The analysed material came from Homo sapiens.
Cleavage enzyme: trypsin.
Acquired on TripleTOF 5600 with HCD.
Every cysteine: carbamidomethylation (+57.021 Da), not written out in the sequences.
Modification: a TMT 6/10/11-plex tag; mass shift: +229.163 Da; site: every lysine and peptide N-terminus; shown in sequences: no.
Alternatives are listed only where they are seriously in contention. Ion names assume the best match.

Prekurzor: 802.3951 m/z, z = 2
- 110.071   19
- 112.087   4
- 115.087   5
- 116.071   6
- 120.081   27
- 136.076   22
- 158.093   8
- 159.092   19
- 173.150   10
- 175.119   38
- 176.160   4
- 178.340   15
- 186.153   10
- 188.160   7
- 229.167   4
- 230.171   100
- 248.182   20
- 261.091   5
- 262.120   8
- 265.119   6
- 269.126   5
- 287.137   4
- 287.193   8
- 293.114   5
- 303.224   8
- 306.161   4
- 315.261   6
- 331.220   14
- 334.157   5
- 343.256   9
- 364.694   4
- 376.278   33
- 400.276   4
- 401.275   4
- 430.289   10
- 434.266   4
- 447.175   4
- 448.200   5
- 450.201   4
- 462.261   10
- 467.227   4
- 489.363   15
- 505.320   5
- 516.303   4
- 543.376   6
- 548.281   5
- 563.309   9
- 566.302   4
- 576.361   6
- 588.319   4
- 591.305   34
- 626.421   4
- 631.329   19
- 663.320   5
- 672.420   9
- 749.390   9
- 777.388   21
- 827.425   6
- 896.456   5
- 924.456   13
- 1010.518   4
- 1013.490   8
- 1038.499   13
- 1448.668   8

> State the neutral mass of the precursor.
M = (m/z − 1.00728) × 2 = 1602.776 Da.

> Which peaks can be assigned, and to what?
175.119: y1
467.227: y3
566.302: y4
1013.490: y7
331.220: b1
462.261: b2
591.305: b3
777.388: b4
924.456: b5
1038.499: b6
158.093: y1-NH3
287.137: y2-NH3
450.201: y3-NH3
548.281: y4-H2O
663.320: y5-NH3
303.224: a1
434.266: a2
563.309: a3
749.390: a4
896.456: a5
447.175: internal MEW
448.200: internal WFN
112.087: Imm-R-NH3
120.081: Imm-F
136.076: Imm-Y
159.092: Imm-W
230.171: tag ion

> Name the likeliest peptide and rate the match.
- TMEWFNVYER (prob. 0.99)

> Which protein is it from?
Myosin-binding protein C, fast-type (MYBPC2, Q14324), residues 976 to 985.

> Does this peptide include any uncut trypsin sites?
Missed sites: 0.